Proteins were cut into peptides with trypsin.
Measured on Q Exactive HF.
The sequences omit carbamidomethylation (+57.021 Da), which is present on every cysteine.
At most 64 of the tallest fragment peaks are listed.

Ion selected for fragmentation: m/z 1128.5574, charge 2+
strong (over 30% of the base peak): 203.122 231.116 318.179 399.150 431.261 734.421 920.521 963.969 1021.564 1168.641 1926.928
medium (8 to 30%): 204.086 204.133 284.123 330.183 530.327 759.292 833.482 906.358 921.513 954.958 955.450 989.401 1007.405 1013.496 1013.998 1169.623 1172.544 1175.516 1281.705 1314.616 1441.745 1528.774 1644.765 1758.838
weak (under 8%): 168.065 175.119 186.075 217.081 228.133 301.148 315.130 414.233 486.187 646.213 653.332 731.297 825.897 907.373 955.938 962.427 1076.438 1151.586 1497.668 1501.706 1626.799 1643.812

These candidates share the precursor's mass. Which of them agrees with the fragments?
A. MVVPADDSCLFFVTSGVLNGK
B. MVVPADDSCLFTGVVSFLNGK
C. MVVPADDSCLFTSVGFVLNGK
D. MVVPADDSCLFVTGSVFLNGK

Final answer: C, MVVPADDSCLFTSVGFVLNGK.

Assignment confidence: 99%
Assigned peaks: 203.122 a2, 204.133 y2, 228.133 int LN, 231.116 b2, 284.123 int PAD, 301.148 y3-NH3, 318.179 y3, 330.183 b3, 399.150 int PADD, 414.233 y4-NH3, 431.261 y4, 530.327 y5, 646.213 int PADDSC, 734.421 y7, 833.482 y8, 920.521 y9, 954.958 y18-H2O^2, 955.450 y18-NH3^2, 963.969 y18^2, 1013.496 y19^2, 1013.998 y19^2 isotope, 1021.564 y10, 1168.641 y11, 1281.705 y12, 1441.745 y13, 1528.774 y14, 1626.799 y15-NH3, 1643.812 y15, 1758.838 y16, 1926.928 y18